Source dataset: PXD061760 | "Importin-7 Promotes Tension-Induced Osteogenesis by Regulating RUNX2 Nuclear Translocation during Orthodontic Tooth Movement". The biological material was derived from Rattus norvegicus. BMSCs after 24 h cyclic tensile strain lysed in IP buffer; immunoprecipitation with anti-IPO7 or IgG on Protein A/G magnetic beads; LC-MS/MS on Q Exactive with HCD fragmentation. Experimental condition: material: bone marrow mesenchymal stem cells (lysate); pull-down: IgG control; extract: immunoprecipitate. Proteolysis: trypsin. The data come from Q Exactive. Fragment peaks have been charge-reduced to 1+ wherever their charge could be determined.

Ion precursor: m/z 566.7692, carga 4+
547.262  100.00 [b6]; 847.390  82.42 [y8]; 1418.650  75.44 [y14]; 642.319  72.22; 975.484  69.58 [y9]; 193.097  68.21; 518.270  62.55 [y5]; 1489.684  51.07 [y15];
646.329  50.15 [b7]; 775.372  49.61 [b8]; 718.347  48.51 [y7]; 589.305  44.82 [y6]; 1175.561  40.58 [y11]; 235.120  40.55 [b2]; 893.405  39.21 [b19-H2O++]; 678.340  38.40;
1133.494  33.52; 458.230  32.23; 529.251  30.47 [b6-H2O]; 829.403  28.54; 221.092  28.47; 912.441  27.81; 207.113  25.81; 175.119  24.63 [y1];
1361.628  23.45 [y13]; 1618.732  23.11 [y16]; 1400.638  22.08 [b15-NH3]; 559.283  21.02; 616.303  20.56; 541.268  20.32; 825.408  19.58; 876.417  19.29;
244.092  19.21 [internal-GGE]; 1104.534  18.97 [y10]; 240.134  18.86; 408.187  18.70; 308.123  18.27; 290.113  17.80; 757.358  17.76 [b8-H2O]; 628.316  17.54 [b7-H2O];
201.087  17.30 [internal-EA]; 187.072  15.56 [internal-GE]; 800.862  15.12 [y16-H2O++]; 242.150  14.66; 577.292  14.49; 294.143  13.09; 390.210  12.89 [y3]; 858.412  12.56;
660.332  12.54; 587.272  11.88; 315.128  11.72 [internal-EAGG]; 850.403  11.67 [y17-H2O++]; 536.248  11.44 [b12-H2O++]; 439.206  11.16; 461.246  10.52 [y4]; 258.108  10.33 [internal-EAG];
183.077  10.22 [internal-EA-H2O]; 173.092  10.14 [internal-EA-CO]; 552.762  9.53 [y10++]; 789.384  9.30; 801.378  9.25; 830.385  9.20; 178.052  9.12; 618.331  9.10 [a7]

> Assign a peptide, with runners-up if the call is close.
{"HPGPSAVEAGGEAEKEEAGAQSR": "firm"}

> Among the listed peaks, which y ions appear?
y1, y3, y4, y5, y6, y7, y8, y9, y10, y11, y13, y14, y15 and y16.

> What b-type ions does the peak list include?
b2, b6, b7 and b8.

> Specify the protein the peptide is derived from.
RGD1309543 protein (Ppp1r18, G3V629), residues 351 to 373 (not unique: other genes encoding it, 1).

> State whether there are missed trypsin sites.
Yes, 1; the enzyme did not cut after K15.